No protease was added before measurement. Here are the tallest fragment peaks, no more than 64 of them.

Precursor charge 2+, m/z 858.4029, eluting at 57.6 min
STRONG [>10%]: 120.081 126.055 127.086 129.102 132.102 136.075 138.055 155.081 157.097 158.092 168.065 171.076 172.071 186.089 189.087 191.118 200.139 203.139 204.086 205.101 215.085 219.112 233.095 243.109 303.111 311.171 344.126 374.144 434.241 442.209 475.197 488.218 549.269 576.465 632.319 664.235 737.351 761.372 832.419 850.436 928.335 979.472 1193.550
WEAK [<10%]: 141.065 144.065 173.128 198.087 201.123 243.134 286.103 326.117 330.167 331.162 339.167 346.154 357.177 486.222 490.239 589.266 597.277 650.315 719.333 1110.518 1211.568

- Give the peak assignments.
  y1 +L at 132.102; y2 +A at 203.139; b2 +FA at 219.112; b4 +KS at 434.241; b5 +D at 549.269; b6 +T at 650.315; b7 +S at 737.351; b8 +L at 850.436; b9 +E at 979.472; b9^2 at 490.239; b10 +M at 1110.518; b11 +T at 1211.568; y4-17 at 357.177; y5-17 at 488.218; y6-17 at 589.266; b7-18 at 719.333; b8-18 at 832.419; b11-18 at 1193.550; b11-18^2 at 597.277; a2 at 191.118; GNA internal at 243.109; MGN internal at 303.111; SLE internal at 330.167; KSD internal at 331.162; imm(F) at 120.081

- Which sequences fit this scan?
  FAKSDTSLEMTMGNAL
P(correct): 0.99

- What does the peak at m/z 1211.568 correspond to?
  m/z 1211.568, ion b11, the first 11 residues (FAKSDTSLEMT), charge 1+.

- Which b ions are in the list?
  b2, b4, b5, b6, b7, b8, b9, b10 and b11.

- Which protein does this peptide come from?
  Corticosteroid-binding globulin (SERPINA6, P08185), residues 116 to 131.

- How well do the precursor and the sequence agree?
  The error is +0.4 ppm, given a calculated m/z of 858.4026.